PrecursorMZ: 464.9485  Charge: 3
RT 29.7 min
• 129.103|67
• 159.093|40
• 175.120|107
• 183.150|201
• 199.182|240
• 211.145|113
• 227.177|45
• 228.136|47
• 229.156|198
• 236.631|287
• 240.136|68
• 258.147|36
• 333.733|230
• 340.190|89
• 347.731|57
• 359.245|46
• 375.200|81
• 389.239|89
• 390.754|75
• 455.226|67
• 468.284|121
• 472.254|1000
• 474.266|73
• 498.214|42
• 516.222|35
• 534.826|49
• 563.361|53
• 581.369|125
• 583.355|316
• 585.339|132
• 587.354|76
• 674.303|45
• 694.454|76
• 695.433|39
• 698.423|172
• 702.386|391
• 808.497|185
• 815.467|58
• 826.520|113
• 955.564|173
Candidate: GGIPIEKLIPAER [firm, 99%]
Modified residues: none; Chemical formula: C63H109N17O18; Theoretical neutral mass: 1391.8136 Da; Explained intensity: 72%
Fragment matches:
175.120,y1+
183.150,int(IP-CO)
199.182,int(LI-CO)
211.145,int(IP)
227.177,int(LI)
228.136,b3+
236.631,y4++
240.136,int(EK-H2O)
258.147,int(EK)
340.190,int(PIE)
375.200,y3+
389.239,y10+++
455.226,y4-NH3+
468.284,int(PIEK)
472.254,y4+
534.826,y9++
581.369,int(PIEKL)
583.355,y10++
585.339,y5+
694.454,int(PIEKLI)
698.423,y6+
808.497,b8+
826.520,y7+
955.564,y8+

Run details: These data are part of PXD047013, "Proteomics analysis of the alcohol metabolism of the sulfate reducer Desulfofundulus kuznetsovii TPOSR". The sample was obtained from Desulfofundulus sp. TPOSR. Proteins were proteolysed with trypsin. Spectra were recorded on Orbitrap Exploris 480 using HCD fragmentation.